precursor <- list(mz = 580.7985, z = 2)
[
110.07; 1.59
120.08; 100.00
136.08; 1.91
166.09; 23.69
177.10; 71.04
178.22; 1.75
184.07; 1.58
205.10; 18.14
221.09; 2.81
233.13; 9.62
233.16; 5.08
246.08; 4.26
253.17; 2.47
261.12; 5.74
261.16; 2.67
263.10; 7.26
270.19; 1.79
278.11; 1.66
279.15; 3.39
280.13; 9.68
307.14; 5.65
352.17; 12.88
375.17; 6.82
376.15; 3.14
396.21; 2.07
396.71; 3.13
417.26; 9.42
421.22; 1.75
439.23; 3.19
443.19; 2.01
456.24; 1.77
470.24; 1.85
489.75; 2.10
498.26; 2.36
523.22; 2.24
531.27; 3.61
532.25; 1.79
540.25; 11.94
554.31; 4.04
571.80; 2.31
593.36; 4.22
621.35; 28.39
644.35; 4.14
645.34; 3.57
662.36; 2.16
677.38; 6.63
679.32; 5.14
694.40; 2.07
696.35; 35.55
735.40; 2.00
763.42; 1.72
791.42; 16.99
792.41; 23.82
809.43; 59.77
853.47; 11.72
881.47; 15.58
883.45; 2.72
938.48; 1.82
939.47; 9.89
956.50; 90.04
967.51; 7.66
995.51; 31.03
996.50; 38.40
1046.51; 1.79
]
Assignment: GFFLRPYNF (prob. 0.99)
Chemical formula: C59H77N13O12
Theoretical neutral mass: 1159.5815 Da
Mass error: +0.8 ppm
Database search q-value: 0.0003
Source protein: Amine oxidase [copper-containing] 3 (AOC3, Q16853)
Protein positions: 702-710
Neutral mass: 1159.582 Da
Peak assignments: 120.08 -> Imm-F, 956.50 -> y7, 177.10 -> a2, 809.43 -> y6, 696.35 -> y5, 995.51 -> b8, 621.35 -> b5, 792.41 -> y6-NH3, 166.09 -> y1, 205.10 -> b2, 881.47 -> b7, 352.17 -> b3, 540.25 -> y4, 853.47 -> a7, 939.47 -> y7-NH3, 280.13 -> y2, 233.13 -> int(PY-CO), 417.26 -> int(FLR), 967.51 -> a8, 263.10 -> y2-NH3, 375.17 -> int(PYN), 261.12 -> int(PY), 679.32 -> y5-NH3, 233.16 -> int(FL-CO), 593.36 -> a5, 531.27 -> int(RPYN), 396.71 -> y6-NH3++, 261.16 -> int(FL), 498.26 -> b8++, 571.80 -> precursor-H2O++, 523.22 -> y4-NH3, 489.75 -> b8-NH3++, 443.19 -> y3, 136.08 -> Imm-Y, 470.24 -> y7-NH3++, 270.19 -> int(LR), 278.11 -> int(YN)

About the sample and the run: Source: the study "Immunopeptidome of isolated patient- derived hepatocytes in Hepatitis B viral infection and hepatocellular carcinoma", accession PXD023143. Origin (species): Homo sapiens. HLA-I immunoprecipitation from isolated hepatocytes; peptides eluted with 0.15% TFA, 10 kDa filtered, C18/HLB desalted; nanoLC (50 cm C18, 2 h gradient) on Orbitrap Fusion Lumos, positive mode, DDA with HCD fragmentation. Conditions of this sample: extract: HLA-I bound peptides (immunoprecipitation). Was there a digestion step? No, the peptides were measured without protease treatment. The spectra come from Orbitrap Fusion Lumos, and fragmentation was by HCD.